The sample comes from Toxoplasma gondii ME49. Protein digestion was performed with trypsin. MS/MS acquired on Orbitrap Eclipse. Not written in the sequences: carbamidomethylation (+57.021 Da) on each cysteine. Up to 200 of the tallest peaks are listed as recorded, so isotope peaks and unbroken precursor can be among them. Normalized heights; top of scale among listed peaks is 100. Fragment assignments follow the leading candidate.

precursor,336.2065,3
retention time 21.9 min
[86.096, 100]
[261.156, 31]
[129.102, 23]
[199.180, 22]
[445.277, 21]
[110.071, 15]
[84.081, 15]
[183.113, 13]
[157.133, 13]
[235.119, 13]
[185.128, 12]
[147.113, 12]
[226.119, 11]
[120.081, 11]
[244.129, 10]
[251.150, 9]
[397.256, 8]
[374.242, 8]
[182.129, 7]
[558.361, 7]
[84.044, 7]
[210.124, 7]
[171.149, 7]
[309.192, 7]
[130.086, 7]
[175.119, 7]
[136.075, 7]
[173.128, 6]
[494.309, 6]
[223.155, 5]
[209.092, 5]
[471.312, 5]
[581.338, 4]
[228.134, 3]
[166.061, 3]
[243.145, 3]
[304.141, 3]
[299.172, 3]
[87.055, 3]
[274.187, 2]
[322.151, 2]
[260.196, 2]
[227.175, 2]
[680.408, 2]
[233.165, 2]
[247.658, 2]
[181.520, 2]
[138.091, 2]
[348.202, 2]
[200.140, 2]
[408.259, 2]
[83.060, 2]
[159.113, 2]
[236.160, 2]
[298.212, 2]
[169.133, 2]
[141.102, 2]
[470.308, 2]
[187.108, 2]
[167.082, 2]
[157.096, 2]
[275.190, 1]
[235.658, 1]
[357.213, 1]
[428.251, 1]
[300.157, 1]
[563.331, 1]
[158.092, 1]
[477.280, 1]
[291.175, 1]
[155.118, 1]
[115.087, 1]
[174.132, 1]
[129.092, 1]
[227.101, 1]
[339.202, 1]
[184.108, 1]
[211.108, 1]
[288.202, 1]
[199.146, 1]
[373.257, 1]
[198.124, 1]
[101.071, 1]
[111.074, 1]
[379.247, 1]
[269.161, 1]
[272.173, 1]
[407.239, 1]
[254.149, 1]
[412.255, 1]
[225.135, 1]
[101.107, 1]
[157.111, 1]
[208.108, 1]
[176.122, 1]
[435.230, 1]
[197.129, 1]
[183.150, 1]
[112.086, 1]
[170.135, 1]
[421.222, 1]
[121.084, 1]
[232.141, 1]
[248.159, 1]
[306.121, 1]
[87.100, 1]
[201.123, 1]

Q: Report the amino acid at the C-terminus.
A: Lysine (K).

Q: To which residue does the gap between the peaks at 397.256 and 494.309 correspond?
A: Gap: 97.053 | Match: proline (P) | Residue mass: 97.053

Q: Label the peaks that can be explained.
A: 147.113 y1 +K; 260.196 y2 +L; 397.256 y3 +H; 494.309 y4 +P; 247.658 y4^2; 581.338 y5 +S; 291.175 y5^2; 680.408 y6 +V; 228.134 b2 +QV; 129.102 y1-H2O; 130.086 y1-NH3; 379.247 y3-H2O; 477.280 y4-NH3; 563.331 y5-H2O; 210.124 b2-H2O; 211.108 b2-NH3; 309.192 b3-H2O; 408.259 b4-H2O; 101.071 a1; 200.140 a2; 298.212 int(VVV); 304.141 int(SPH-H2O); 322.151 int(SPH); 348.202 int(PHL); 421.222 int(VSPH); 84.044 immonium Q-NH3; 84.081 immonium K-NH3; 86.096 immonium L/I; 101.107 immonium K; 110.071 immonium H; 87.100 immonium L/I 13C; 111.074 immonium H 13C; 248.159 y4^2 13C

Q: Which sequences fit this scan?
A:
- QVVVSPHLK (prob. 0.99)